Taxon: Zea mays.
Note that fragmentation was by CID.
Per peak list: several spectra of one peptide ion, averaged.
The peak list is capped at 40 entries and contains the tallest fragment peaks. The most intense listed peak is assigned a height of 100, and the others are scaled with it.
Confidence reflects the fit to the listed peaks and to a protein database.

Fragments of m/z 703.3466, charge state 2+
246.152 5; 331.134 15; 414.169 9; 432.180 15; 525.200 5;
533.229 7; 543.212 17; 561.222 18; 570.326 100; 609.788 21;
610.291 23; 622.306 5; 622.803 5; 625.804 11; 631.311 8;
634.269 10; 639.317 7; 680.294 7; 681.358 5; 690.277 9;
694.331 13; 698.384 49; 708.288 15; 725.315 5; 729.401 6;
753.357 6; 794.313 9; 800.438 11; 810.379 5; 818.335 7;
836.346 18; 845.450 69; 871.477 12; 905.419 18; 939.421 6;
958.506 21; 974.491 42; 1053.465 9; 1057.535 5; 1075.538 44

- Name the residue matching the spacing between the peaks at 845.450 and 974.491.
  Difference 129.041, in line with glutamate (E) (residue mass 129.043).

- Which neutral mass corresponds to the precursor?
  It comes to 1404.679 Da, via (m/z − 1.00728) × 2.

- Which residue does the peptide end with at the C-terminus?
  R, that is, arginine.

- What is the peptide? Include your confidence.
  SGWTEFQPQVAR
How sure: 99%

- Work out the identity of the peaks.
  246.152 y(2), 331.134 b(3), 414.169 b(4)-H2O, 432.180 b(4), 533.229 a(5), 543.212 b(5)-H2O, 561.222 b(5), 570.326 y(5), 622.306 y(10)-H2O(2+), 622.803 y(10)-NH3(2+), 631.311 y(10)(2+), 680.294 a(6), 681.358 y(6)-NH3, 690.277 b(6)-H2O, 694.331 precursor-H2O(2+), 698.384 y(6), 708.288 b(6), 818.335 b(7)-H2O, 836.346 b(7), 845.450 y(7), 974.491 y(8), 1057.535 y(9)-H2O, 1075.538 y(9)